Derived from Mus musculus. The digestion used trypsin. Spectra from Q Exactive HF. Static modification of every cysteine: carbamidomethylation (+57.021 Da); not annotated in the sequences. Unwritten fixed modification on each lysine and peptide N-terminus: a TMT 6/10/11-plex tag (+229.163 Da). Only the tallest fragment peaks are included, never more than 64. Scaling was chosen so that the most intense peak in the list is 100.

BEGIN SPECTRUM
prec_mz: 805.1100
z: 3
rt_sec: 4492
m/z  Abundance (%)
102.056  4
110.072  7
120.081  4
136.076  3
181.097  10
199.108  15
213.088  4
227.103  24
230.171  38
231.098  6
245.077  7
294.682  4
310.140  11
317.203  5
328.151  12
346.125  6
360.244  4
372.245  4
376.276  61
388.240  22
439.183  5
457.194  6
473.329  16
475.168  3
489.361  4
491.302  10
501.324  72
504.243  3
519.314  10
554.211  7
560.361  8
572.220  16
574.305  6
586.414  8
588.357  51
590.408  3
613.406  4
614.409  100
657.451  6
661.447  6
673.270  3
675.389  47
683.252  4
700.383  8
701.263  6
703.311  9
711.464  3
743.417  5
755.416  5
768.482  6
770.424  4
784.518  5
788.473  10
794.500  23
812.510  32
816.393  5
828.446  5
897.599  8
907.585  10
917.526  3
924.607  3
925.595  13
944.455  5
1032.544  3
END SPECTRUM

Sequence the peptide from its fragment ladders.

Precursor (3+) at m/z 805.1100: neutral mass 2412.308 Da.

y series read C-terminus first; origin at water plus a proton (19.018):
y1 376.276: +357.258 = K(+229.16)
y2 491.302: +115.026 = D
y3 588.357: +97.055 = P
y4 675.389: +87.032 = S
y5 788.473: +113.084 = L/I
y7 1032.544: +244.071 = a mass that would fit D + E, or M(+15.99) + P
Between the last y ion and the whole peptide (MH+): 1380.77 = a gap, left open

b ladder, read from the N-terminal end, beginning with a proton (1.007):
b1 317.203: +316.196 = S with the terminal +229.16
b2 388.240: +71.037 = A
b3 501.324: +113.084 = L/I
b4 614.409: +113.085 = L/I
b5 711.464: +97.055 = P
b6 812.510: +101.046 = T
b7 925.595: +113.085 = L/I

The complement of y 1032.544 lies 456.18 from b 925.595: a gap, left open

What the steps support is SALLPTL(456.18 Da)(244.071 Da)LSPDK; they leave the rest open. Mass does not tell L from I, so L stands for either.

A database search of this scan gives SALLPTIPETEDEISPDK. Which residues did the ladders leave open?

PETE weighs 456.186, for the gap of 456.18.
DE weighs 244.070, for the gap of 244.071.
Total: 2412.304 Da calculated, 2412.308 Da from the precursor.

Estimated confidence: secure, 99%
Peak annotations: imm. E (102.056); int(PT-H2O) (181.097); int(PT) (199.108); int(PD) (213.088); int(PE) (227.103); cleaved tag (230.171); int(ET) (231.098); int(ED) (245.077); y3++ (294.682); int(PET-H2O) (310.140); b1 (317.203); int(PET) (328.151); int(TED) (346.125); a2 (360.244); y1 (376.276); b2 (388.240); int(PETE) (457.194); a3 (473.329); int(ETED) (475.168); y2 (491.302); b3 (501.324); int(PETED) (572.220); a4 (586.414); y3 (588.357); b4 (614.409); y4 (675.389); int(PETEDE) (701.263); b5 (711.464); a6 (784.518); y5 (788.473); b6-H2O (794.500); b6 (812.510); a7 (897.599); b7-H2O (907.585); b7 (925.595); y7 (1032.544)